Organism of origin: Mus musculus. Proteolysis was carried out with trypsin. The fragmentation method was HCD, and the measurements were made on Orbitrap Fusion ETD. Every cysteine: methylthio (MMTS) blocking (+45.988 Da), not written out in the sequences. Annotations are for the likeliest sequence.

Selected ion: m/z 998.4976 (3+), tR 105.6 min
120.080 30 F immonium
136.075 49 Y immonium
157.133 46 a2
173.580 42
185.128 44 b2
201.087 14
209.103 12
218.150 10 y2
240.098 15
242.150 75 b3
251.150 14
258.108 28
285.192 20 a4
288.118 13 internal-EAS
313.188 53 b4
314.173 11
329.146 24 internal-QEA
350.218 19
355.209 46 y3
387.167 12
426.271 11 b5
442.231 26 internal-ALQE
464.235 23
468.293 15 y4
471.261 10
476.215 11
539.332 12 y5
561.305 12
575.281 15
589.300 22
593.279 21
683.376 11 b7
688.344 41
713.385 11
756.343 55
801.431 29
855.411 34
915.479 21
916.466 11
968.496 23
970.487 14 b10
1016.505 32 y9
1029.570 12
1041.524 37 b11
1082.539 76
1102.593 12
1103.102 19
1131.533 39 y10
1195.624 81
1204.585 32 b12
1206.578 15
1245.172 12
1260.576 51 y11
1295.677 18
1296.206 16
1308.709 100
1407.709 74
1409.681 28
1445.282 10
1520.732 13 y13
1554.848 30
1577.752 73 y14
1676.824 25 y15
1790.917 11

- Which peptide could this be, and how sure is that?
  1. AIGALQEASEAYLVGLFEDTNLCAIHAK	firm, 99%

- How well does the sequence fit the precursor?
  Error +1.2 ppm vs. calculated m/z 998.4964.

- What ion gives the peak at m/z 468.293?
  m/z 468.293 is identified as y4, representing the last 4 residues (IHAK), charge 1+.

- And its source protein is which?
  Histone H3.3 (H3-3a, P84244), residues 89 to 116 (other genes whose proteins hold it: 2).